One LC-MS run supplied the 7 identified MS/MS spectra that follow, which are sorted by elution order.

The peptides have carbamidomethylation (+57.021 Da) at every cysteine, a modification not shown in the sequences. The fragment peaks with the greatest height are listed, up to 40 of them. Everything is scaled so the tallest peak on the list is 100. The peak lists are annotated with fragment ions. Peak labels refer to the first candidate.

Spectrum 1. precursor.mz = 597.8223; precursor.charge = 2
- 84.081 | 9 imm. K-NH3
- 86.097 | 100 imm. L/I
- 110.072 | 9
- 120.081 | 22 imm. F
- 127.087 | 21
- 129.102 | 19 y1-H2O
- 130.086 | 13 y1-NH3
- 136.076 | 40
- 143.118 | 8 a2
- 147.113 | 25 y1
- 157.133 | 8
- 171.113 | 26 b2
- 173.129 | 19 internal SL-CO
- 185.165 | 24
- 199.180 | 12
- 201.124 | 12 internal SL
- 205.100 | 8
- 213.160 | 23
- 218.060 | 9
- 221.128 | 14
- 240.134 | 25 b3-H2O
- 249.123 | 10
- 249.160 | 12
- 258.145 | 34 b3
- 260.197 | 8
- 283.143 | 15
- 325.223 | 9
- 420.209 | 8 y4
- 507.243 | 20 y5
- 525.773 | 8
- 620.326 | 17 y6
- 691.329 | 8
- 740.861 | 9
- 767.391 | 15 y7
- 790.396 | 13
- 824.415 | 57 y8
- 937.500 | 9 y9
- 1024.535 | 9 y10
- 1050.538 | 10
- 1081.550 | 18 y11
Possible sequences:
* LGSLGFISTGDK, confident

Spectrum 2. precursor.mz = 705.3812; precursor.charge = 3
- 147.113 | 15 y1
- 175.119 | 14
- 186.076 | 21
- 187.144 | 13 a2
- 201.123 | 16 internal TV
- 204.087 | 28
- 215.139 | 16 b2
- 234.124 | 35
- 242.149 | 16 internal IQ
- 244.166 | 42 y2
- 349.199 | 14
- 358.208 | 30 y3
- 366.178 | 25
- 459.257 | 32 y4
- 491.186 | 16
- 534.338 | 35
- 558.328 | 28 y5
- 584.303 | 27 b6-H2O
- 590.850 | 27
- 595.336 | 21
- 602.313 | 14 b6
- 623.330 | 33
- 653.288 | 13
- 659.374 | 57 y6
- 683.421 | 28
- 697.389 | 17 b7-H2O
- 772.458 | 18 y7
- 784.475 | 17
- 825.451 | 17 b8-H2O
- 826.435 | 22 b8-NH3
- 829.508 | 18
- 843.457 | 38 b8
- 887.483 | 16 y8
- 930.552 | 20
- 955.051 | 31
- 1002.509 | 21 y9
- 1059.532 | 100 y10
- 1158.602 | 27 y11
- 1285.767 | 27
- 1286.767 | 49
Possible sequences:
* ITANTTIQIVGDDLTVTNPK, confident

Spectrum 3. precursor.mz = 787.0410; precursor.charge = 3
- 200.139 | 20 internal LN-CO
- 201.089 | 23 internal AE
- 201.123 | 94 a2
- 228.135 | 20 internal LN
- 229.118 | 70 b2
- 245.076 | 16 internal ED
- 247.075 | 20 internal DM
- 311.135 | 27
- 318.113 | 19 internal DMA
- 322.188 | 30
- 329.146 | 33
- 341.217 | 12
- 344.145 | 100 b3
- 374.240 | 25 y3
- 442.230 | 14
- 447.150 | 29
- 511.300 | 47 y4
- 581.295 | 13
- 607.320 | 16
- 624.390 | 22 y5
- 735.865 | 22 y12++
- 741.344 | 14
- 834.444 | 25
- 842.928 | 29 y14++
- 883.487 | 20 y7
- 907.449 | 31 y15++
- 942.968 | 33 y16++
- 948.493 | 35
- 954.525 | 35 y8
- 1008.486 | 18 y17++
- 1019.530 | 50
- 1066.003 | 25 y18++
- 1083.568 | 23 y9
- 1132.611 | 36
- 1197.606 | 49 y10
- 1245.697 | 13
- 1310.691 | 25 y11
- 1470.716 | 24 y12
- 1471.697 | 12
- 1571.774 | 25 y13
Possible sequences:
* VEDMAELTCLNEACVLHNLK, confident

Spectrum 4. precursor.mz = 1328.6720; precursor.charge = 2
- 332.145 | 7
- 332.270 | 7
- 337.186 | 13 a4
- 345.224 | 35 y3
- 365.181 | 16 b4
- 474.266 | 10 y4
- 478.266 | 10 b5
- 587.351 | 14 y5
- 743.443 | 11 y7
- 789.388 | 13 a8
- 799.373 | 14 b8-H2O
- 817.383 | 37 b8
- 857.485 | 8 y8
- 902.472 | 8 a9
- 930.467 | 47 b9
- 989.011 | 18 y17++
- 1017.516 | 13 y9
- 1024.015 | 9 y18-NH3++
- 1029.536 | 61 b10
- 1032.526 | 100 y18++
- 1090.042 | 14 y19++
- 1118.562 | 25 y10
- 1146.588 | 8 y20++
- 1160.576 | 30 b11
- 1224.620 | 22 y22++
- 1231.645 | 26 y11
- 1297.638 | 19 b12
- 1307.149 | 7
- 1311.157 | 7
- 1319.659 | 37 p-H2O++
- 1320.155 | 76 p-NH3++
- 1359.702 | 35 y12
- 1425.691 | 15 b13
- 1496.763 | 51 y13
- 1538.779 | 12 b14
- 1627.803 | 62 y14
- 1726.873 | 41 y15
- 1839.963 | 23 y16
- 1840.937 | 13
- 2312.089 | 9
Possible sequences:
* (pyro)-QPGVIDSHLVMHQLTCNGVLEGIR, confident

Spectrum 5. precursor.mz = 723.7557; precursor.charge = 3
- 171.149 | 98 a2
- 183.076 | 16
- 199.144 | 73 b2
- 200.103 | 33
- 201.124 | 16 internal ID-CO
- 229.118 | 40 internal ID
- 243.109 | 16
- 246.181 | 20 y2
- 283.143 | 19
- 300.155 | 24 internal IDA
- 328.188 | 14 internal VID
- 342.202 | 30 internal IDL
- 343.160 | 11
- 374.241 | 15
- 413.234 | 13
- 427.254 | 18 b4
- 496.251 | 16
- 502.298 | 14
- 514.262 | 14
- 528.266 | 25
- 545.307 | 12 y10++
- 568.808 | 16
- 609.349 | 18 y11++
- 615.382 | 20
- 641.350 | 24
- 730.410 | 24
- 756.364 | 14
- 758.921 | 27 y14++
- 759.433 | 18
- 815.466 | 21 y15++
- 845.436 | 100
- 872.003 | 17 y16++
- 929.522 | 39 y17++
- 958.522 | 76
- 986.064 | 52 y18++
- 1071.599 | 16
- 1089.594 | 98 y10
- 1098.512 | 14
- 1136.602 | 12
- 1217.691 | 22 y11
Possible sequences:
* VVIDLIDAIKPGAINYDLVK, probable
Probable second peptide in the scan: AQNSINQLDNLLDDLQQVK [z=3] - b2 200.103, y3 374.241, y4 502.298, b5 514.262, y5 615.382, y6 730.410, b7 756.364, y7 845.436, y8 958.522, y9 1071.599, b10 1098.512

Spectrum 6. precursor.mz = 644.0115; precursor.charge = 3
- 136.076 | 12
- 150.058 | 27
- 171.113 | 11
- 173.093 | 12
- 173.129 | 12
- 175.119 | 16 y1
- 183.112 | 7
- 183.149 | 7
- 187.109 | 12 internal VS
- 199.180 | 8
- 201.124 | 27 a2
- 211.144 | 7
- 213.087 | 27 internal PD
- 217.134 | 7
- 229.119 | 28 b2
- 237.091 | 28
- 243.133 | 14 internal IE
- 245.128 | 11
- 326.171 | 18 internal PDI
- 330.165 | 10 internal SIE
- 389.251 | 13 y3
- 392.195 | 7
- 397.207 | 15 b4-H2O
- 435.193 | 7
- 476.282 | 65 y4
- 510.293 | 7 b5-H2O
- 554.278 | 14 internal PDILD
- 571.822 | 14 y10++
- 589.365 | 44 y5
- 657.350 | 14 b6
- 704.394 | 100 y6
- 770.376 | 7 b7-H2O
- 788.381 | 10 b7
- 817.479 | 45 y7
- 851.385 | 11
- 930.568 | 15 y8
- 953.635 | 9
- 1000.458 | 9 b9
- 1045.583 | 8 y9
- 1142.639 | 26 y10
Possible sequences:
* LDVSIEMPDILDISTLR, confident

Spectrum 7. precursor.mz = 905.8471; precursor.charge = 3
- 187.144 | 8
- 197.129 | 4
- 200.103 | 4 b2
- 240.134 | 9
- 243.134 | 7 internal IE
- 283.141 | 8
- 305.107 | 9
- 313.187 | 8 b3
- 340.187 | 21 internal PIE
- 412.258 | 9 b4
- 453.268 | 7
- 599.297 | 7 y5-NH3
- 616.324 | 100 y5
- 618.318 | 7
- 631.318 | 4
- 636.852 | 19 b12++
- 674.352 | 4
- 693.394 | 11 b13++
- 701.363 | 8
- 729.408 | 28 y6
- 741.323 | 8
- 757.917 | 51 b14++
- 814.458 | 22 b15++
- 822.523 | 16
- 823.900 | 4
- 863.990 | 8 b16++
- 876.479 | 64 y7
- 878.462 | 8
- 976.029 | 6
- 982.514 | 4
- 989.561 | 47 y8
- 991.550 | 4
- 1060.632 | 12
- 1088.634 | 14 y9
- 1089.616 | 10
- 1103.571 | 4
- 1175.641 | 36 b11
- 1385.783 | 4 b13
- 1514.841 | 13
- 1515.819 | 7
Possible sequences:
* AQLVIIAHDVDPIELVLFLPALCR, confident

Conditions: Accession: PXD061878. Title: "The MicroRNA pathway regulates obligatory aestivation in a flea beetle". Sampled organism(s): Psylliodes chrysocephalus. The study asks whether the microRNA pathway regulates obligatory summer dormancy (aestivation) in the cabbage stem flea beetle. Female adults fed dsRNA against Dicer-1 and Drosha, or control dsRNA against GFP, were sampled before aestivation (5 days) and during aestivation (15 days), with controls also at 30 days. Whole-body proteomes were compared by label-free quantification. Sample conditions: material: whole body, adult females (pool of 4). The protein sample was treated with trypsin for digestion. Which instrument and fragmentation? Q Exactive and HCD.